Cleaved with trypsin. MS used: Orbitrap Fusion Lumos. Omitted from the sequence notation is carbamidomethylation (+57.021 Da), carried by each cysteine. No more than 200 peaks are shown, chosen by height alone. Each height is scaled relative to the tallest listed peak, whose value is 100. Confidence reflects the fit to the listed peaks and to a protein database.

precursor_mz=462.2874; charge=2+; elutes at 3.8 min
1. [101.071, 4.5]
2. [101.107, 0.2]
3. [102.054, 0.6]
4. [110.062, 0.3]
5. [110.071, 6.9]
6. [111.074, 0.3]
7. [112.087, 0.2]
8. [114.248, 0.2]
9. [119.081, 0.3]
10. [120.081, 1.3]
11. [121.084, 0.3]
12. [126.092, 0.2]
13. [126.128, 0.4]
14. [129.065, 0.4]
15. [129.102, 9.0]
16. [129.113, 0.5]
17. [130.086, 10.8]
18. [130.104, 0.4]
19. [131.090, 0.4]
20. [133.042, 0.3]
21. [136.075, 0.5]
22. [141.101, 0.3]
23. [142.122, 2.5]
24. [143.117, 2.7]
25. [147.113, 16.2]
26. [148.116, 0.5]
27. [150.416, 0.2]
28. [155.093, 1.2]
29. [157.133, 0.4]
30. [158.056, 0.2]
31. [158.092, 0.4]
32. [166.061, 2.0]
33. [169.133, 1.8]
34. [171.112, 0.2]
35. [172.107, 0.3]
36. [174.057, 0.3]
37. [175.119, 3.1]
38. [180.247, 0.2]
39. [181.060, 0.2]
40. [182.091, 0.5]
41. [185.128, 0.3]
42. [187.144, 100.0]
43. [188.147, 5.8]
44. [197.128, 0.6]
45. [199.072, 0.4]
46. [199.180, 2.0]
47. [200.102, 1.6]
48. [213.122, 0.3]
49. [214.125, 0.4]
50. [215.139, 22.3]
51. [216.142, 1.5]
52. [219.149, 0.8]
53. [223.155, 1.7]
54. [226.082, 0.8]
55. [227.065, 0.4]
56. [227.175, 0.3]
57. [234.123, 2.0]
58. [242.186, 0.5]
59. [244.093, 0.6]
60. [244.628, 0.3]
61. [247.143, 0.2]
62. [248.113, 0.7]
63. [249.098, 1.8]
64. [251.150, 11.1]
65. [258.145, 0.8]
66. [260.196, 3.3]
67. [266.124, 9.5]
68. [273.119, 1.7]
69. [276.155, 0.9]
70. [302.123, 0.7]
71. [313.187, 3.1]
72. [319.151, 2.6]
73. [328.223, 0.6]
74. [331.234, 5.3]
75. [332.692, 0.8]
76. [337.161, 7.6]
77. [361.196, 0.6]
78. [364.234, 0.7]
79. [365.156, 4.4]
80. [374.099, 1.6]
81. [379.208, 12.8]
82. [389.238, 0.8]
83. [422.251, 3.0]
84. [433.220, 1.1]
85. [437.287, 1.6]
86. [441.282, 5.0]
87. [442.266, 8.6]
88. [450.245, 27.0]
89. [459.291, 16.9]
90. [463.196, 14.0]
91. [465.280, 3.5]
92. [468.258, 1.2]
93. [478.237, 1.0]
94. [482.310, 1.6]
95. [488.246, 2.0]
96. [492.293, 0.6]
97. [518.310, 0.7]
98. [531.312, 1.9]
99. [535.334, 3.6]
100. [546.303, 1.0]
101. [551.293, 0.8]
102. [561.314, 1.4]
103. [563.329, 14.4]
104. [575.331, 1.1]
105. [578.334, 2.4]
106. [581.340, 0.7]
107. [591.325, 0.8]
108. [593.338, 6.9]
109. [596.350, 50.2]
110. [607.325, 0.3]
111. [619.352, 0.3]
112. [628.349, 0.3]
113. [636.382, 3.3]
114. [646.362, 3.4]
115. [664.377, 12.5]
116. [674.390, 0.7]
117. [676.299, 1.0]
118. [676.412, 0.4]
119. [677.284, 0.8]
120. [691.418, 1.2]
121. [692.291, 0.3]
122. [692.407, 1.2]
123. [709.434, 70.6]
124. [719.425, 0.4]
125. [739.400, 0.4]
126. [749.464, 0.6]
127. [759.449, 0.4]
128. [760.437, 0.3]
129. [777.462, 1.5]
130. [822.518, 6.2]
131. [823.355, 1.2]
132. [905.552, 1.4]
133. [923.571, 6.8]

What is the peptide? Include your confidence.
1) TIIHQAIK [0.99]

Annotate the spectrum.
* 187.14 = a2
* 709.43 = y6
* 596.35 = y5
* 450.25 = int. IHQA
* 215.14 = b2
* 459.29 = y4
* 147.11 = y1
* 379.21 = int. IHQ
* 664.38 = b6
* 251.15 = int. IH
* 130.09 = y1-NH3
* 266.12 = int. HQ
* 129.10 = y1-H2O
* 442.27 = y4-NH3
* 337.16 = int. HQA
* 593.34 = b5
* 110.07 = Imm-H
* 923.57 = prec
* 822.52 = y7
* 188.15 = a2 isotope
* 331.23 = y3
* 441.28 = y4-H2O
* 101.07 = Imm-Q
* 465.28 = b4
* 646.36 = b6-H2O
* 260.20 = y2
* 636.38 = a6
* 313.19 = int. QAI
* 199.18 = int. II-CO
* 223.16 = int. IH-CO
* 437.29 = a4
* 200.10 = int. QA
* 777.46 = b7
* 216.14 = b2 isotope
* 692.41 = y6-NH3
* 575.33 = b5-H2O
* 389.24 = b7 2+
* 332.69 = b6 2+
* 364.23 = int. IIH
* 492.29 = int. IIHQ
* 328.22 = b3
* 749.46 = a7
* 197.13 = b2-H2O
* 242.19 = y2-H2O
* 148.12 = y1 isotope
* 157.13 = int. AI-CO
* 130.10 = y1-H2O isotope
* 131.09 = y1-NH3 isotope
* 759.45 = b7-H2O
* 760.44 = b7-NH3
* 227.18 = int. II
* 172.11 = int. QA-CO
* 185.13 = int. AI
* 111.07 = Imm-H isotope
* 101.11 = Imm-K

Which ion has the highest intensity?
mz=187.144; ion=a2; description=the first 2 residues (TI), charge 1+, minus CO

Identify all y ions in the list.
y1, y2, y3, y4, y5, y6 and y7.

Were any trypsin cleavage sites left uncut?
Zero missed sites.